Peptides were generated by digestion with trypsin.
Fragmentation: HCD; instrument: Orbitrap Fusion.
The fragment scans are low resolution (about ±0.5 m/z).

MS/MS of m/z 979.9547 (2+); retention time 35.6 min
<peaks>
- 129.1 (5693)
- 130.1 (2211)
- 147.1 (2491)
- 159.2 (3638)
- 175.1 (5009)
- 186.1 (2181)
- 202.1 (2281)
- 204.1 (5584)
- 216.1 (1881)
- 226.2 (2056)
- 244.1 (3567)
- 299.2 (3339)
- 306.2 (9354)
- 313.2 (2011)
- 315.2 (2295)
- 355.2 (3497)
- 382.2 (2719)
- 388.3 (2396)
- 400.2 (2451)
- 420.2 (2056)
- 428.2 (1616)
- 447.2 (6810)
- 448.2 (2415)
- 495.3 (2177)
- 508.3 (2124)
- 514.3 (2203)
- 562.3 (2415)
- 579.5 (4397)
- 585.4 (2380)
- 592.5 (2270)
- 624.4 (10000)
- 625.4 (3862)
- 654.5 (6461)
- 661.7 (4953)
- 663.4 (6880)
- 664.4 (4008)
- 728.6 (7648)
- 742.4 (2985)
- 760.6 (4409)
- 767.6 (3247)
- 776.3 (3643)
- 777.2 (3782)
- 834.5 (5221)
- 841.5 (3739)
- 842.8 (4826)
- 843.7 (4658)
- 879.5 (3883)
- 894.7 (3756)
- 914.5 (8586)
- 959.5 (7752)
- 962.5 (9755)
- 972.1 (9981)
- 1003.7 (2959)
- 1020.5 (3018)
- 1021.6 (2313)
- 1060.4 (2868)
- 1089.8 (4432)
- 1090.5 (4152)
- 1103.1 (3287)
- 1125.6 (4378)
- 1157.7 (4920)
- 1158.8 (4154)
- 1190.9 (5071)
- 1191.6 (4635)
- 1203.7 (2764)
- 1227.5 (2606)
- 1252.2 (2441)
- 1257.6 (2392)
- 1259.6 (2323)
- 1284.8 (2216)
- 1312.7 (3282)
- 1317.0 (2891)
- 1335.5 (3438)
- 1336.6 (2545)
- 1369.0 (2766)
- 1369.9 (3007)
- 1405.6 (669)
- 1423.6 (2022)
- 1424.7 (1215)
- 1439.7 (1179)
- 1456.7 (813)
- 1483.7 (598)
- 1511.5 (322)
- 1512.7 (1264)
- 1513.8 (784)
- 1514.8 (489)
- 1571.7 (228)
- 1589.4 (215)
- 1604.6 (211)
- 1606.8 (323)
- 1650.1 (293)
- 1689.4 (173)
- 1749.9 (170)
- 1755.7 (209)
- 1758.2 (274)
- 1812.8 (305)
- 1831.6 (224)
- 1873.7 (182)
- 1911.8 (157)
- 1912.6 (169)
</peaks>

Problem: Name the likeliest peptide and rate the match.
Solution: VVRGPDWEWGSQDGGEGK
Confidence: 99%

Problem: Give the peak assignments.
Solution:
129.1  y1-H2O
147.1  y1
159.2  immonium W
186.1  y2-H2O
204.1  y2
315.2  y3-H2O
355.2  b3
447.2  y5
448.2  y5 iso1
562.3  y6
624.4  b6
625.4  b6 iso1
777.2  y8
834.5  y9
1020.5  y10
1021.6  y10 iso1
1125.6  b9
1335.5  y12
1336.6  y12 iso1
1512.7  b13
1513.8  b13 iso1
1604.6  y15
1755.7  b16
1812.8  b17